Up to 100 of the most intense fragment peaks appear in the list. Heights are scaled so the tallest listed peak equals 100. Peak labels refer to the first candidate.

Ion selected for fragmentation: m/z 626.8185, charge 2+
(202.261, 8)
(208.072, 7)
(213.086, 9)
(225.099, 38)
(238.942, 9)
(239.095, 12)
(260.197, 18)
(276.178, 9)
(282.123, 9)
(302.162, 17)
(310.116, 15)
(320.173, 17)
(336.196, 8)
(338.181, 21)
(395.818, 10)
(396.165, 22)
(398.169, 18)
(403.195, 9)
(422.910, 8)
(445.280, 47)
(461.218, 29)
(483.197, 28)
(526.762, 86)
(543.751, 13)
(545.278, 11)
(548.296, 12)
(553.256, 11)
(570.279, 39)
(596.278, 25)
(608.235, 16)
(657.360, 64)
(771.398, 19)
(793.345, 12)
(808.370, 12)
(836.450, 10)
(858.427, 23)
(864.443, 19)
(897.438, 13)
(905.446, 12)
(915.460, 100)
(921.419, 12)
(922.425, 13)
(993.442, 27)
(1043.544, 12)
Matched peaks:
260.197: y(2) +LK
445.280: y(4) +GQ
657.360: y(6) +PN(+0.98)
771.398: y(7) +N
858.427: y(8) +S
915.460: y(9) +G
526.762: y(10)^2 +H
570.279: y(11)^2 +S
338.181: b(3) +ISH
596.278: b(6) +GSN
808.370: b(8) +PN(+0.98)
993.442: b(10) +GQ
897.438: y(9)-H2O
320.173: b(3)-H2O
396.165: b(8)-NH3^2
213.086: internal PN(+0.98)
225.099: internal SH
282.123: internal SHG
398.169: internal PN(+0.98)GQ
Peptide matches:
1. ISHGSNPN(+0.98)GQLK: 99%
Modified residues: deamidation on N8
Molecular formula: C52H85N17O19
Precursor error: +1.3 ppm
Matched intensity: 65%
Bond coverage: 8 of 11
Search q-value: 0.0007
Source protein: Apolipophorin isoform X1 (LOC113521068, A0A6J1X726)
Location: 1411-1422
Precursor neutral mass: 1251.622 Da
Order taken from the database: P7-N8, G9-Q10, L11-K12

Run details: The specimen is from Galleria mellonella. Sample details: material: saliva; time: larva; medium: beeswax. Protein digestion was performed with trypsin. Instrument used: Q Exactive HF.